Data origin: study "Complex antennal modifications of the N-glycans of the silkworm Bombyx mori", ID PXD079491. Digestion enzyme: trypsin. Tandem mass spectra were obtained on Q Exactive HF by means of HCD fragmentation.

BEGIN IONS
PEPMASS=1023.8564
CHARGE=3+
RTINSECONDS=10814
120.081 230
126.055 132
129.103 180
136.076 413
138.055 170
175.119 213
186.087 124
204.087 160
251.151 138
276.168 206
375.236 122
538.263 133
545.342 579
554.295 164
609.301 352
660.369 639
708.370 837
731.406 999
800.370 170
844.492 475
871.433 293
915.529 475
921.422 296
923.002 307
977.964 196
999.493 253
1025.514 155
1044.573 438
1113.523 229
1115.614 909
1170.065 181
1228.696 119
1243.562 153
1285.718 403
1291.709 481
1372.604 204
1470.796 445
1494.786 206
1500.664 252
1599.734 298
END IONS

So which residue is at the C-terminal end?
Arginine, written R.

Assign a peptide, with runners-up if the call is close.
* HIDTAAVYQDEEQVGQGIAEAIAN[Deamidated]GLVTR 99%

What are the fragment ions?
175.119 y1, 276.168 y2, 375.236 y3, 545.342 y5, 660.369 y6, 731.406 y7, 844.492 y8, 915.529 y9, 1044.573 y10, 1115.614 y11, 1228.696 y12, 1285.718 y13, 1470.796 y15, 251.151 b2, 538.263 b5, 609.301 b6, 708.370 b7, 871.433 b8, 999.493 b9, 1243.562 b11, 1372.604 b12, 1500.664 b13, 1599.734 b14, 800.370 b14++, 921.422 b17++, 977.964 b18++, 1113.523 b21++, 1170.065 b22++, 186.087 internal-GQ, 136.076 immonium Y

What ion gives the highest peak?
The peak at m/z 731.406 is y7: the last 7 residues (ANGLVTR), charge 1+.